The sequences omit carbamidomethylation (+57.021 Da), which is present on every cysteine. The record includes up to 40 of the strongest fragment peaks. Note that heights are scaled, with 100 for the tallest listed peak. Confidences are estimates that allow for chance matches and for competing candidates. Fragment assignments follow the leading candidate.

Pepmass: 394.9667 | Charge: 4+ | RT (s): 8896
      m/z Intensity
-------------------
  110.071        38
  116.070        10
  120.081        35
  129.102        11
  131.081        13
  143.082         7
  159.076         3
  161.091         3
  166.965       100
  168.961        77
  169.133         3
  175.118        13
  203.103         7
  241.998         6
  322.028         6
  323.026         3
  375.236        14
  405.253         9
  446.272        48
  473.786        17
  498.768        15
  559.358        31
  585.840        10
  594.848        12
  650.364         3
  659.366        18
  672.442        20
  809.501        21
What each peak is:
m/z 110.071: imm(H)
m/z 131.081: a2
m/z 159.076: b2
m/z 175.118: y1
m/z 375.236: y3
m/z 405.253: y7(2+)
m/z 446.272: y4
m/z 473.786: y8(2+)
m/z 559.358: y5
m/z 585.840: y10-H2O(2+)
m/z 594.848: y10(2+)
m/z 650.364: y11-H2O(2+)
m/z 659.366: y11(2+)
m/z 672.442: y6
m/z 809.501: y7
Match: ASTEEIHHIIASLR
Est. probability: 0.99
Modifications: none; Elemental formula: C68H113N21O22; Precursor mass error: +0.5 ppm; Matched intensity: 49%; Bonds covered: 10 of 13; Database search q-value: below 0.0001; Source protein: Aerotaxis receptor (PP_4521, Q88EE4); Organism: Pseudomonas putida

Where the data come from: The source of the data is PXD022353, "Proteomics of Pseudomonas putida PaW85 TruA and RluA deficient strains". Organism(s): Pseudomonas putida KT2440. Conditions of this sample: strain: PaW85 (KT2440 isogenic); material: whole cells; genotype: rluA deletion; medium: M9 glucose + casamino acids; time: mid-log phase. The protease here was trypsin. Instrument = LTQ Orbitrap XL.